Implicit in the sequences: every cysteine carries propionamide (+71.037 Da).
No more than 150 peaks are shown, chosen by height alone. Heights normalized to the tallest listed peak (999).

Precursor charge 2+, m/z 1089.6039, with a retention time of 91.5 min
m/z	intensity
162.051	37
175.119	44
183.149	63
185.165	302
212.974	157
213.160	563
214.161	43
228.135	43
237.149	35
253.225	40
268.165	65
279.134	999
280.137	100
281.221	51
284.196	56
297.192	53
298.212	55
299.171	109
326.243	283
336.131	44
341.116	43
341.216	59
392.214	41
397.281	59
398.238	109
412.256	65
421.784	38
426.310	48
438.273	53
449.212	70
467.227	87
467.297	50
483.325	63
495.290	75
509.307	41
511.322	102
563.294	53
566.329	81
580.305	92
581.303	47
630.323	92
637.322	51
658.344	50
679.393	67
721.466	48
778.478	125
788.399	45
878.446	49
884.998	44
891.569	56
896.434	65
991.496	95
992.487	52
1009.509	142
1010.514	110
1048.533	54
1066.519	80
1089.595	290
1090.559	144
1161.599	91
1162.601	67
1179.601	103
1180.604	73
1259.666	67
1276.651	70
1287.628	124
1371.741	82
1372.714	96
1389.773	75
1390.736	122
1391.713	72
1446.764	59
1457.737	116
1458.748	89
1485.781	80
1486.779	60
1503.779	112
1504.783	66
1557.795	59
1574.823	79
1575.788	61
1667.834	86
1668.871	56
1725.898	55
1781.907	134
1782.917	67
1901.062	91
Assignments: 185.165 a2, 213.160 b2, 214.161 b2 isotope, 268.165 int. GPL, 279.134 y2, 280.137 y2 isotope, 284.196 int. VLA, 299.171 int. QAV, 326.243 b3, 341.216 int. VLAG, 392.214 y3, 397.281 b4, 412.256 int. QAVL, 483.325 a6, 511.322 b6, 630.323 y5, 721.466 b8, 778.478 b9, 884.998 b18-H2O 2+, 891.569 b10, 1089.595 parent 2+, 1287.628 y11, 1457.737 y13, 1458.748 y13 isotope, 1781.907 y17, 1782.917 y17 isotope
Top hit: LVLAGGPLGIMQAVLDHTIPY
Certainty: almost certain
Modifications: none | Formula: C101H164N24O27S | Calculated monoisotopic mass: 2177.1918 Da | Mass error: +0.6 ppm | Explained intensity: 49% | Bonds covered: 10 of 20 | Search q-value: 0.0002 | Cleavage: one end was not made by the enzyme

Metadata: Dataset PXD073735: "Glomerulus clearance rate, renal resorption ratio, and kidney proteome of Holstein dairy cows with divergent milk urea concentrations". Source organism: Bos taurus. Protein digestion was performed with trypsin. Instrument: Q Exactive HF.